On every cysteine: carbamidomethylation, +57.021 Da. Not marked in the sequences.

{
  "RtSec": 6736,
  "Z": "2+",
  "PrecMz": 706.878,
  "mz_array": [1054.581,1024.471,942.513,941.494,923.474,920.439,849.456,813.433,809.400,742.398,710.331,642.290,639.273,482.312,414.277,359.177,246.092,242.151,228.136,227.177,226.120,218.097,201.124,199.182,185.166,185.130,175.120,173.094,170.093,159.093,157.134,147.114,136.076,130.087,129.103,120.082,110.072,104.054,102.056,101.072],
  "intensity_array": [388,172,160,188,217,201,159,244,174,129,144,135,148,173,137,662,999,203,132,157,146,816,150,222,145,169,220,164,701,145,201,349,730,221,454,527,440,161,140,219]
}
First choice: NMILQAMEHVVK
Probability: 0.99
Chemical formula: C61H105N17O17S2
Calculated monoisotopic mass: 1411.7316 Da
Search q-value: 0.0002
From protein: Nuclear control of ATPase protein 2 (CAALFM_C303510CA, A0A1D8PJP3)
Residues: 360-371
Protein's organism: Candida albicans
Fragment ions:
101.07: imm Q
102.06: imm E
104.05: imm M
110.07: imm H
129.10: y1-18
130.09: y1-17
147.11: y1
199.18: internal-IL-28
218.10: a2
227.18: internal-IL
242.15: internal-LQ
246.09: b2
359.18: b3
482.31: y4
742.40: y6
813.43: y7
923.47: y8-18
941.49: y8
1054.58: y9

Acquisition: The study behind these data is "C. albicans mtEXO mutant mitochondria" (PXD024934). The sample analysed here came from Candida albicans. The sample: material: isolated mitochondria; extract: FASP trypsin digest. Proteolysis was carried out with trypsin. Data were collected with HCD fragmentation on LTQ Orbitrap Elite.